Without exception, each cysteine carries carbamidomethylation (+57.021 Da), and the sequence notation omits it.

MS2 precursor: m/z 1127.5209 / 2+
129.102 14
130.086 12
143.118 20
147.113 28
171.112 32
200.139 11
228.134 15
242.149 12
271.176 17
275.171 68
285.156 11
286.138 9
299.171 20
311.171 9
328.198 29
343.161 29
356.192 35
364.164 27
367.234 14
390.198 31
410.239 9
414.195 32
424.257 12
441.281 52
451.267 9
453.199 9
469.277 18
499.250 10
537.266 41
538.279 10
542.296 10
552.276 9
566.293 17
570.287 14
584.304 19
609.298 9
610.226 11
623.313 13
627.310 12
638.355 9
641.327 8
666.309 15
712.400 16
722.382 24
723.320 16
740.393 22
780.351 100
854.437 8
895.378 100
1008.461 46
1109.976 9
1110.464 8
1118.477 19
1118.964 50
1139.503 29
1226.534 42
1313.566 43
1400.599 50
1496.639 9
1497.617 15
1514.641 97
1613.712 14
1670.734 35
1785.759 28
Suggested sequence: GLAGGLN[Deamidated]GVNSSSMIDGGEFDGAK
Confidence: very high
Precursor mass error: +2.4 ppm; Backbone bonds with an ion: 20 of 23; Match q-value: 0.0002; Protein match: NADPH-protochlorophyllide oxidoreductase (AXG93_3825s1070, A0A176W842); Neutral mass: 2253.027 Da; Order taken from the database: G1-L2, G22-A23
Assigned peaks: {"y1": 147.113, "y3": 275.171, "y4": 390.198, "y5": 537.266, "y6": 666.309, "y8": 780.351, "y9": 895.378, "y10": 1008.461, "y11": 1139.503, "y12": 1226.534, "y13": 1313.566, "y14": 1400.599, "y15": 1514.641, "y16": 1613.712, "y17": 1670.734, "y18": 1785.759, "b2": 171.112, "b3": 242.149, "b4": 299.171, "b5": 356.192, "b6": 469.277, "b7": 584.304, "b8": 641.327, "b9": 740.393, "b10": 854.437, "y1-H2O": 129.102, "y1-NH3": 130.086, "y2-H2O": 200.139, "y15-H2O": 1496.639, "y15-NH3": 1497.617, "b6-H2O": 451.267, "b7-H2O": 566.293, "b8-H2O": 623.313, "b9-H2O": 722.382, "a2": 143.118, "a4": 271.176, "a5": 328.198, "a6": 441.281, "a9": 712.400, "internal GGL": 228.134, "internal GLN[Deamidated]": 286.138, "internal GGLN[Deamidated]": 343.161}

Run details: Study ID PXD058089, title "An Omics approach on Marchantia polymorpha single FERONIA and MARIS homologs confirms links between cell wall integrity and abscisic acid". The biological material was derived from Marchantia polymorpha. Sample details: run type: fraction series; material: thallus with rhizoids; pooled conditions: Tak-1, Tak-2, Mpfer-1, Mpmri-1; extract: strong cation exchange fractionation; fraction: SCX fraction 5. The proteins were cleaved with trypsin. The mass spectrometer used was Q Exactive Plus, with HCD as the fragmentation method.